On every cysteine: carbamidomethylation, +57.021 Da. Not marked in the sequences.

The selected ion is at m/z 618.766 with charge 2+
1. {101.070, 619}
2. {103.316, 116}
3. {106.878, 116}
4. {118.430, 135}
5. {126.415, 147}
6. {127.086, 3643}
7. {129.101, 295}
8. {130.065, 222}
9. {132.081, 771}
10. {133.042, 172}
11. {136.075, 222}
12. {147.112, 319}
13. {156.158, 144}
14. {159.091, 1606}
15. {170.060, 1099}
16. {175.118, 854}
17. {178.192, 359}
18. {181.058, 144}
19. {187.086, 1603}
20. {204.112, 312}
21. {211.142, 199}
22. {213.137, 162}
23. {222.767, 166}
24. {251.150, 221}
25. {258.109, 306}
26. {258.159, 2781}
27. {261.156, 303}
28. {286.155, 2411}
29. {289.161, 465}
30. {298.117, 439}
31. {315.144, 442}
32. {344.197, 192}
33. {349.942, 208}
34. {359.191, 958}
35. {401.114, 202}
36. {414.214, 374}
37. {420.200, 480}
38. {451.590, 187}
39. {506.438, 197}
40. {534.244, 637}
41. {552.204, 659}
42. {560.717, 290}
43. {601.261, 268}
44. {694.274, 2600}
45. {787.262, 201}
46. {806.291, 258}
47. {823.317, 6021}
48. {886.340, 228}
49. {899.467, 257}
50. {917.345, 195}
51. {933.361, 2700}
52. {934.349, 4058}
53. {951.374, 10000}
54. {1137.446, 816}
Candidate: VWQECNMNR
P(correct): 0.99
Modified residues: only the fixed ones
Chemical formula: C50H77N17O16S2
Explained intensity: 72%
Backbone bonds with an ion: 8 of 8
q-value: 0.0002
Ions assigned:
1. {101.070, 619} "imm Q"
2. {103.316, 116} "none"
3. {106.878, 116} "none"
4. {118.430, 135} "none"
5. {126.415, 147} "none"
6. {127.086, 3643} "none"
7. {129.101, 295} "none"
8. {130.065, 222} "none"
9. {132.081, 771} "none"
10. {133.042, 172} "imm C(cam)"
11. {136.075, 222} "none"
12. {147.112, 319} "none"
13. {156.158, 144} "none"
14. {159.091, 1606} "imm W"
15. {170.060, 1099} "none"
16. {175.118, 854} "y1"
17. {178.192, 359} "none"
18. {181.058, 144} "none"
19. {187.086, 1603} "none"
20. {204.112, 312} "none"
21. {211.142, 199} "none"
22. {213.137, 162} "none"
23. {222.767, 166} "none"
24. {251.150, 221} "none"
25. {258.109, 306} "int. QE"
26. {258.159, 2781} "a2"
27. {261.156, 303} "none"
28. {286.155, 2411} "b2"
29. {289.161, 465} "y2"
30. {298.117, 439} "none"
31. {315.144, 442} "int. WQ"
32. {344.197, 192} "none"
33. {349.942, 208} "none"
34. {359.191, 958} "none"
35. {401.114, 202} "none"
36. {414.214, 374} "b3"
37. {420.200, 480} "y3"
38. {451.590, 187} "none"
39. {506.438, 197} "none"
40. {534.244, 637} "y4"
41. {552.204, 659} "none"
42. {560.717, 290} "y8-NH3^2"
43. {601.261, 268} "none"
44. {694.274, 2600} "y5"
45. {787.262, 201} "none"
46. {806.291, 258} "y6-NH3"
47. {823.317, 6021} "y6"
48. {886.340, 228} "none"
49. {899.467, 257} "none"
50. {917.345, 195} "none"
51. {933.361, 2700} "y7-H2O"
52. {934.349, 4058} "y7-NH3"
53. {951.374, 10000} "y7"
54. {1137.446, 816} "y8"

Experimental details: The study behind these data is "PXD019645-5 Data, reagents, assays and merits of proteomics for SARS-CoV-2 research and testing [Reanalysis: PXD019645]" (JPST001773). Digested with trypsin. Instrument for these spectra: Orbitrap Fusion Lumos.